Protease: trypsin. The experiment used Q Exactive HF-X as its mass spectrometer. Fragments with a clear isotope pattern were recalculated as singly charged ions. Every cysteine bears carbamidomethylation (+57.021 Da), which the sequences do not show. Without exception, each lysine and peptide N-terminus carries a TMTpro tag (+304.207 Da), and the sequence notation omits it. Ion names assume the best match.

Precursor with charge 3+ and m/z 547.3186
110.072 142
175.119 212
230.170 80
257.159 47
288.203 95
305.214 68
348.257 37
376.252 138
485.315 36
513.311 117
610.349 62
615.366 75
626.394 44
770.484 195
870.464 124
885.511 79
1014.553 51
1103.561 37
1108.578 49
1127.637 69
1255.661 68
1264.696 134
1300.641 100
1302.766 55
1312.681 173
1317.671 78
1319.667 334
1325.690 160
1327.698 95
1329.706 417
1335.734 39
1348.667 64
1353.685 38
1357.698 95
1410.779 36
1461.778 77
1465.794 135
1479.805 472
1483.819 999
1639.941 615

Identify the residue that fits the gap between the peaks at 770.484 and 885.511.
Spacing 115.027 -> aspartate (D), residue mass 115.027.

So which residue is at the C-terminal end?
Residue: arginine (R).

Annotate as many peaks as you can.
imm H	110.072
y1	175.119
b2²⁺	257.159
tag ion	305.214
a1	348.257
b1	376.252
a2	485.315
b2	513.311
b3	626.394
y3	770.484
b5	870.464
y4	885.511
y5	1014.553
y6	1127.637
y7	1264.696
b6	1302.766
precursor	1639.941

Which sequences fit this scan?
- AHLEDKYR (0.99)

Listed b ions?
b1, b2, b3, b5 and b6.